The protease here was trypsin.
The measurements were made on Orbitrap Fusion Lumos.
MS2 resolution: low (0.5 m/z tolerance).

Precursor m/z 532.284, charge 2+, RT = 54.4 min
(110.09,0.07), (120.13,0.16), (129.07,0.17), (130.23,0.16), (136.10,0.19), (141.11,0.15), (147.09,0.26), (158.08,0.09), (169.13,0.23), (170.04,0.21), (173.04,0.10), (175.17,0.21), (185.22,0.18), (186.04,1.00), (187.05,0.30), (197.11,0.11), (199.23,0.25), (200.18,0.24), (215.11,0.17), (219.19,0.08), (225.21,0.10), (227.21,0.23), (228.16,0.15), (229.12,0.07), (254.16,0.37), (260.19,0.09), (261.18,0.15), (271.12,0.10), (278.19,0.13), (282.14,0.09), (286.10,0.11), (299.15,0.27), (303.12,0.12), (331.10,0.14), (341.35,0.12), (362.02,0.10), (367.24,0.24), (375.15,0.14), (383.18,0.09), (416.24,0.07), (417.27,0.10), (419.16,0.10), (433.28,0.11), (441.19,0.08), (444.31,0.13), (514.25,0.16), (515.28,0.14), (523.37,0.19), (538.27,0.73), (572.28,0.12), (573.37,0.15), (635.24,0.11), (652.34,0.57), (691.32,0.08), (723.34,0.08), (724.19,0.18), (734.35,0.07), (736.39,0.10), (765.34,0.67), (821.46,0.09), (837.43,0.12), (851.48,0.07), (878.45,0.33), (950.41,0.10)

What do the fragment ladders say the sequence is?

The 2+ precursor ion, m/z 532.284, has neutral mass 1062.553 Da.

y series | from C-terminus | start H2O + H+ (19.018):
y1 147.09: +128.07 = K/Q
y2 278.19: +131.10 = M
y3 441.19: +163.00 = Y
y4 538.27: +97.08 = P
y5 652.34: +114.07 = N
y6 765.34: +113.00 = L/I
y7 878.45: +113.11 = L/I
MH+ - last y ion: 185.11 = a gap that may be A + N, or G + K/Q (this step gives no order)

From the N-terminus, the b series, with one proton (1.007) as its origin:
b2 186.04: +185.03 = a gap that may be A + N, or G + K/Q (this step gives no order)
b3 299.15: +113.11 = L/I

So far the sequence reads [185.03]LLNPYM(K/Q), with masses in place of the unread parts. Each L may be isoleucine.

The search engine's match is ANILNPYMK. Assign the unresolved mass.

Gap 185.03 -> AN (185.080)
Its calculated mass is 1062.553 Da, and the precursor gives 1062.553.

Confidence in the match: 0.99
Annotation: 129.07 [y1-18], 136.10 [Y immonium], 147.09 [y1], 158.08 [a2], 169.13 [b2-17], 186.04 [b2], 271.12 [a3], 278.19 [y2], 282.14 [b3-17], 299.15 [b3], 383.18 [y6^2+], 441.19 [y3], 523.37 [precursor-18^2+], 538.27 [y4], 635.24 [y5-17], 652.34 [y5], 765.34 [y6], 878.45 [y7]